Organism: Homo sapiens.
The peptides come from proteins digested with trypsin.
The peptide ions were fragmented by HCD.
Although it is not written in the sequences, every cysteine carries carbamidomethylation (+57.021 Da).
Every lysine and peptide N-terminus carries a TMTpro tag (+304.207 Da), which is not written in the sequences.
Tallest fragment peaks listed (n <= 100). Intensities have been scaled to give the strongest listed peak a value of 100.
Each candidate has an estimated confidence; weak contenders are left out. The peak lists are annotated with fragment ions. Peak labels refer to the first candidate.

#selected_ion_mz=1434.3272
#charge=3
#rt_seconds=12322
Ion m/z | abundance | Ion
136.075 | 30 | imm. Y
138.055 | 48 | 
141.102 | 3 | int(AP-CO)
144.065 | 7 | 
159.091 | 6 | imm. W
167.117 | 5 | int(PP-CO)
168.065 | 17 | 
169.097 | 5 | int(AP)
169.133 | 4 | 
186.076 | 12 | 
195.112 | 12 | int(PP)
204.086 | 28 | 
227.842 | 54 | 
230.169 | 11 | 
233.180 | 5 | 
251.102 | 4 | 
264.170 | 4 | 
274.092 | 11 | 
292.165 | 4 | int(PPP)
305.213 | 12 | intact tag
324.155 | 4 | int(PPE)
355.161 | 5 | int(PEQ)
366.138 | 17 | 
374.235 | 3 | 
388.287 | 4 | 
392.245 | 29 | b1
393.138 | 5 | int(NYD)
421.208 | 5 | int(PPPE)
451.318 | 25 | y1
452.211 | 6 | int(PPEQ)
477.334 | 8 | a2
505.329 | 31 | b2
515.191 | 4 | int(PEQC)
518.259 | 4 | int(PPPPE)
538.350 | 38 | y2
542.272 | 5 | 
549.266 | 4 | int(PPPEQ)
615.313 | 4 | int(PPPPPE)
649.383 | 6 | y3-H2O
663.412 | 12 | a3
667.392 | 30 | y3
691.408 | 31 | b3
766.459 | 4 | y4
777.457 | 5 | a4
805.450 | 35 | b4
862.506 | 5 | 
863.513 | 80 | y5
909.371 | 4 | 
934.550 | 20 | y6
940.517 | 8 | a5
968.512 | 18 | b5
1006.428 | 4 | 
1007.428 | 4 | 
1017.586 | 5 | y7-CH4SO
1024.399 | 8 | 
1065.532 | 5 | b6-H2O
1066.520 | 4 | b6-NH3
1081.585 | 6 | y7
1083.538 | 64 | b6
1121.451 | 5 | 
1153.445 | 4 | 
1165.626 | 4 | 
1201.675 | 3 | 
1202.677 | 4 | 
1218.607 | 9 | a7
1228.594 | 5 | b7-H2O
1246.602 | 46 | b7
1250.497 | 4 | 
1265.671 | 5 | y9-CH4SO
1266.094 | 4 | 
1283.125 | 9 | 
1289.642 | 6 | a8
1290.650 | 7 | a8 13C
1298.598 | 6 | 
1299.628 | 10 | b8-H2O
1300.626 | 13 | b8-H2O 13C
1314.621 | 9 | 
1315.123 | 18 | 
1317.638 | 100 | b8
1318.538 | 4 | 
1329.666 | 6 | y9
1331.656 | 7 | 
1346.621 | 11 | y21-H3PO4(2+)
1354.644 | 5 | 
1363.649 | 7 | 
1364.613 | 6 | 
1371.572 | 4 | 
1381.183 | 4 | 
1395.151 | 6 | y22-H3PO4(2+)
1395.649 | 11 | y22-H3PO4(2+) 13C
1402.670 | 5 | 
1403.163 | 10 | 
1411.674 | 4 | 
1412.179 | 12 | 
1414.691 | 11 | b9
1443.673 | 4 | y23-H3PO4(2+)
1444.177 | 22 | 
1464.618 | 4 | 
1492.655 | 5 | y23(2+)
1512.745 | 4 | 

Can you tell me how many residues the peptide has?
31 residues long.

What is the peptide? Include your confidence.
SLWNYDYAPPPPPEQCLS(+79.97)DDEITM(+15.99)M(+15.99)APVESK (95%)

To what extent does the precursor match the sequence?
Calc. m/z 1434.3269, error +0.2 ppm.